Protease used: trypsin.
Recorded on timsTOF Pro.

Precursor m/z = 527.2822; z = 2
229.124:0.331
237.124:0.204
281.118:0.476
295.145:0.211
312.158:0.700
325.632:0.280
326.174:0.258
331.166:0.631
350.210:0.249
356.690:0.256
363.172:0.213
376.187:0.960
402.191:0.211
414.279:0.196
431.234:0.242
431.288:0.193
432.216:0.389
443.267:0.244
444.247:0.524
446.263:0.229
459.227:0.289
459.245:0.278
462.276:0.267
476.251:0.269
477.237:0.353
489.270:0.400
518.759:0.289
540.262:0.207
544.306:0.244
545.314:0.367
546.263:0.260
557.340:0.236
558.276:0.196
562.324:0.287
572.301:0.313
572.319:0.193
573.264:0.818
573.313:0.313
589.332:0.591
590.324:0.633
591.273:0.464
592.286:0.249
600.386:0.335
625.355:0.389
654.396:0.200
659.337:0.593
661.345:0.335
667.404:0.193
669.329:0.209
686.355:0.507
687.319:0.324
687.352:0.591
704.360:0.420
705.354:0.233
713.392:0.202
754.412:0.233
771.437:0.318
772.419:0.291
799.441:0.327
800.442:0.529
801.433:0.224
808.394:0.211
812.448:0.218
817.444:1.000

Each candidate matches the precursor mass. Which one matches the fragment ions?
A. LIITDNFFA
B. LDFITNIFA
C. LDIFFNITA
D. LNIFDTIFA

Answer: B, LDFITNIFA. Matches among the b and y ions: 2 for A, 7 for B, 1 for C and 4 for D.

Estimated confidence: 95%
Assignments: {"y2": 237.124, "y3": 350.210, "b3": 376.187, "int. FITN": 476.251, "int. DFIT": 477.237, "b4": 489.270, "a5": 562.324, "b5-18": 572.301, "b5": 590.324, "y6-17": 661.345, "b6-18": 686.355, "b6": 704.360, "b7-18": 799.441, "b7": 817.444}